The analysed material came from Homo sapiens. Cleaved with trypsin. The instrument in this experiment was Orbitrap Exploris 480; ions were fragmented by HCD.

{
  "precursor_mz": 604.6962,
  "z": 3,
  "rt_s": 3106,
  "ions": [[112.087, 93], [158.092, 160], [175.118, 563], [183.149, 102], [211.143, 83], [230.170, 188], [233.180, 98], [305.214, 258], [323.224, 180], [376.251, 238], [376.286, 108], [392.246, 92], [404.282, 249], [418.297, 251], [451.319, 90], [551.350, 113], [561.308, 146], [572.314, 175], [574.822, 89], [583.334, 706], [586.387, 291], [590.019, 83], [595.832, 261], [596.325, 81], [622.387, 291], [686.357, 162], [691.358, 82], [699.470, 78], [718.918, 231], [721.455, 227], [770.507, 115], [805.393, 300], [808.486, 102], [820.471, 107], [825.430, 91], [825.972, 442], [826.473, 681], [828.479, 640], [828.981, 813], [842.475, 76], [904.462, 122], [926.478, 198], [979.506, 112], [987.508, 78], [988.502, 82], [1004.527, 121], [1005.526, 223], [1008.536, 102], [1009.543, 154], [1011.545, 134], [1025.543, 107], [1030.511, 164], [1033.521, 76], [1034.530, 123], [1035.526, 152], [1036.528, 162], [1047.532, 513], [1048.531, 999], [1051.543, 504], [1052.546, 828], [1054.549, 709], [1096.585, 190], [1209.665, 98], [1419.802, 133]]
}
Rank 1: [TMTpro]-APIIAVTRNPQTAR
Assignment confidence: high
Modified residues: a TMTpro tag on the N-terminus
Formula: C73[13C]7H139N23[15N]2O22
Precursor error: -1.9 ppm
Share of listed intensity explained: 21%
Bond coverage: 7 of 13
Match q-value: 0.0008
Observed mass: 1811.067 Da
Order not shown by the fragments: P2-I3, V6-R8, P10-A13
Labelled peaks: 175.118 is y1, 586.387 is b3, 305.214 is intact tag, 376.251 is b1, 718.918 is y13^2, 926.478 is y8-NH3, 1096.585 is y10-NH3, 572.314 is y5, 686.357 is y6, 158.092 is y1-NH3, 1419.802 is y13-NH3, 770.507 is b5, 1025.543 is y9-NH3, 1209.665 is y11-NH3, 112.087 is R-NH3 immonium, 825.430 is y7-NH3, 699.470 is b4